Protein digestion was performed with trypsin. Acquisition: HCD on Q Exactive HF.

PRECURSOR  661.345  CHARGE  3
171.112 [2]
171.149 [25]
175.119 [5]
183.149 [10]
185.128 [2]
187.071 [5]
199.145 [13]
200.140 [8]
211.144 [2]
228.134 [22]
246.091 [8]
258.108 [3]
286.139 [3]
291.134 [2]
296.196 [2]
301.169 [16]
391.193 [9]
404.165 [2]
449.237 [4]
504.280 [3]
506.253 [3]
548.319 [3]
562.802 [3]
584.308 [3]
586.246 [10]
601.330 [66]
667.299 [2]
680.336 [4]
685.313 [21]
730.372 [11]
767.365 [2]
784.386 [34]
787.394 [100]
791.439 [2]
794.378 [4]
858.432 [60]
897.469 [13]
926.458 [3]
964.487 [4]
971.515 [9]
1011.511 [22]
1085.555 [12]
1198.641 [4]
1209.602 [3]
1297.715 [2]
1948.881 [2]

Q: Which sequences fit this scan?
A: VVDGQDAVINLAGEPISER - near certain

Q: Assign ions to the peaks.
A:
* 171.112 = AV internal
* 171.149 = a2+
* 175.119 = y1+
* 183.149 = PI-CO internal
* 185.128 = LA internal
* 187.071 = DA internal
* 199.145 = b2+
* 200.140 = IN-CO internal
* 211.144 = PI internal
* 228.134 = IN internal
* 258.108 = AGE internal
* 286.139 = DAV internal
* 301.169 = y5++
* 391.193 = y3+
* 504.280 = y4+
* 584.308 = y5-NH3+
* 601.330 = y5+
* 667.299 = b7-H2O+
* 685.313 = b7+
* 730.372 = y6+
* 784.386 = b8+
* 787.394 = y7+
* 858.432 = y8+
* 897.469 = b9+
* 971.515 = y9+
* 1011.511 = b10+
* 1085.555 = y10+
* 1198.641 = y11+
* 1297.715 = y12+

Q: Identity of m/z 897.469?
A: It is b9+ at m/z 897.469: the first 9 residues (VVDGQDAVI), charge 1+.

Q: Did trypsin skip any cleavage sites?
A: Zero missed sites.

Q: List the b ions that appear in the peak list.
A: b2, b7, b8, b9 and b10.

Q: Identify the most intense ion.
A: That peak, m/z 787.394, is y7+: the last 7 residues (GEPISER), charge 1+.